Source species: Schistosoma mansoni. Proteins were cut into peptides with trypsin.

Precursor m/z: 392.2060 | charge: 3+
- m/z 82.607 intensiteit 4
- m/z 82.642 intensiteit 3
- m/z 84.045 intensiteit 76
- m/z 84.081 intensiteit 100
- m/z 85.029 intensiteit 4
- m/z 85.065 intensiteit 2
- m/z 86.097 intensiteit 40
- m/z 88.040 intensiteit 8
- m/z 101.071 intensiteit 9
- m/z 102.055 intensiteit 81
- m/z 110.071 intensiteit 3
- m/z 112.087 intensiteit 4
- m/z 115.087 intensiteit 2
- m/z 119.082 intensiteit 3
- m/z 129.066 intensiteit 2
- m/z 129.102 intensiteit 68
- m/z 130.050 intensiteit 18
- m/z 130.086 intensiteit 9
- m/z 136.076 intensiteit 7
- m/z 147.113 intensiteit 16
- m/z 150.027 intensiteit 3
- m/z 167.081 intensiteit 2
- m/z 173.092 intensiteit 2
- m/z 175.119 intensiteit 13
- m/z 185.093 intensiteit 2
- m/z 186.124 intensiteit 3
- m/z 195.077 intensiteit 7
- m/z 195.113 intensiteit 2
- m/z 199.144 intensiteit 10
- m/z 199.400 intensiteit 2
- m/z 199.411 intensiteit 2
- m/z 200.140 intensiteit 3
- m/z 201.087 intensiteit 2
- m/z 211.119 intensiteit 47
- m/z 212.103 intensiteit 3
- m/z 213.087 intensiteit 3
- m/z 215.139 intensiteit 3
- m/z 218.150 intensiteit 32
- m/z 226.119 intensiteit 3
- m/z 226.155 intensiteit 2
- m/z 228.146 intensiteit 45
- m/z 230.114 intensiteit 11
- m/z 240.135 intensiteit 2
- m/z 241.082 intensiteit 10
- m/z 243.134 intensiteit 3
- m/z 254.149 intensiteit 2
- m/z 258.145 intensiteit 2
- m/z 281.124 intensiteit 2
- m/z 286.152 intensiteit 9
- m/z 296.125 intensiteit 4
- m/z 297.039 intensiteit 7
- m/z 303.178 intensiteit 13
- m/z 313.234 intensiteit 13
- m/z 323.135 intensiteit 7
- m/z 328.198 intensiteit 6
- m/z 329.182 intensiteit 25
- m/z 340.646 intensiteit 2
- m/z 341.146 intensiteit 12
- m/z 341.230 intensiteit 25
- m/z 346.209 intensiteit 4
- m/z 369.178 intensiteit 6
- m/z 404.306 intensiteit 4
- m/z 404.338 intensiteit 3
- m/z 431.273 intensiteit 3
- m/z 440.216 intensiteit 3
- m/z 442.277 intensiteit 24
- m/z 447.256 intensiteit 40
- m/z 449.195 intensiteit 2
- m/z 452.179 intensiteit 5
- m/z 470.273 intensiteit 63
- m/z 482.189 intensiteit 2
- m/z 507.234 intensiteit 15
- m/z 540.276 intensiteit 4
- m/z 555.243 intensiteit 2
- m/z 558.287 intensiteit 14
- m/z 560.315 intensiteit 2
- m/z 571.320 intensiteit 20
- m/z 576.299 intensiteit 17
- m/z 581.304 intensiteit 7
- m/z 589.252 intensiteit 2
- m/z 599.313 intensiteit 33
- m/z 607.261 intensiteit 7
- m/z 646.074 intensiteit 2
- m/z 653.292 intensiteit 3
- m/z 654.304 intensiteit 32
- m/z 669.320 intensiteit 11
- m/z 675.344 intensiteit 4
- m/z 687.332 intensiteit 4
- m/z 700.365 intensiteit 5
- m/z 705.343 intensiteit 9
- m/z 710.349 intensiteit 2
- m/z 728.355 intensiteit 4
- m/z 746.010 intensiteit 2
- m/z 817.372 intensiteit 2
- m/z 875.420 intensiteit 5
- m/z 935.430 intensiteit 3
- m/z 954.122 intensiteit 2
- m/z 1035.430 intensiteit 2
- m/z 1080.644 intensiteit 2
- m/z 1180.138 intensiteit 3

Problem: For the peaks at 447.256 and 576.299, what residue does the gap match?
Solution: The step is 129.043; glutamate (E) has residue mass 129.043 and matches it.

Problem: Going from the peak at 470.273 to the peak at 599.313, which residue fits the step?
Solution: The residue mass of glutamate (E) is 129.043, which matches the gap of 129.040.

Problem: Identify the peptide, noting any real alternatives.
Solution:
  ARLEEETQAK, almost certain, 99%

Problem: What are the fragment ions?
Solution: 147.113 (y1); 218.150 (y2); 346.209 (y3); 447.256 (y4); 576.299 (y5); 705.343 (y6); 228.146 (b2); 341.230 (b3); 470.273 (b4); 599.313 (b5); 728.355 (b6); 129.102 (y1-H2O); 130.086 (y1-NH3); 200.140 (y2-H2O); 328.198 (y3-H2O); 329.182 (y3-NH3); 558.287 (y5-H2O); 687.332 (y6-H2O); 211.119 (b2-NH3); 581.304 (b5-H2O); 710.349 (b6-H2O); 313.234 (a3); 442.277 (a4); 571.320 (a5); 700.365 (a6); 84.045 (imm(E-H2O)); 84.081 (imm(K-NH3)); 86.097 (imm(L/I)); 101.071 (imm(Q)); 102.055 (imm(E)); 112.087 (imm(R-NH3))